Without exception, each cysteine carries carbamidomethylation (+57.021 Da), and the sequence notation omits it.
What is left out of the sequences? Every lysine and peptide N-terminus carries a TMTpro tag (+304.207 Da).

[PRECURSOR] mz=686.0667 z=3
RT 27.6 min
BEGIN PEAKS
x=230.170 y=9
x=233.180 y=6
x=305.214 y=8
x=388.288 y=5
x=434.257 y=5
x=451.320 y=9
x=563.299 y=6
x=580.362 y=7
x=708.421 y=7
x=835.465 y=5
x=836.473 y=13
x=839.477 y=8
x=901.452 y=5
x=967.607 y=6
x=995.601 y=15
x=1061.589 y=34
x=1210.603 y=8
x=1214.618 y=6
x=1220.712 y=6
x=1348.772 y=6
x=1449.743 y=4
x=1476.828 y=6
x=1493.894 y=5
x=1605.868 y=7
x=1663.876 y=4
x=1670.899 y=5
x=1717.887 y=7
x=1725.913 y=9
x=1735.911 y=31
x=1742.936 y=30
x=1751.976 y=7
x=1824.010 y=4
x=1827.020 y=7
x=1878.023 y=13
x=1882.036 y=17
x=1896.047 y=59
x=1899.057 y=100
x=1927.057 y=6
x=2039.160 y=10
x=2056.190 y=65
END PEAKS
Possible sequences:
1) EEKPQQQEK 0.99
Mass error: +0.0 ppm | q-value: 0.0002 | Observed mass: 2055.178 Da | Order not fixed by the main ion series: P4-Q5
Fragment annotation:
2056.19: p
1061.59: y6
995.60: b3
836.47: y4
451.32: y1
305.21: tag ion
708.42: y3
580.36: y2
1605.87: b8
1348.77: b6
563.30: b2
1220.71: b5
967.61: a3
1476.83: b7
434.26: b1
1493.89: y7

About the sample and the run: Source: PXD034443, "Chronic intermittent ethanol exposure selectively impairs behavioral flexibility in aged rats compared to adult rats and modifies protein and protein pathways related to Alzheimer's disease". The sample was prepared from Rattus norvegicus. The sample: material: hippocampus; time: aged (70 weeks old at start); tmt mix: ethanol gavage and water gavage rats; fraction: 23. Peptides were produced with trypsin as the protease. Measured on Q Exactive HF.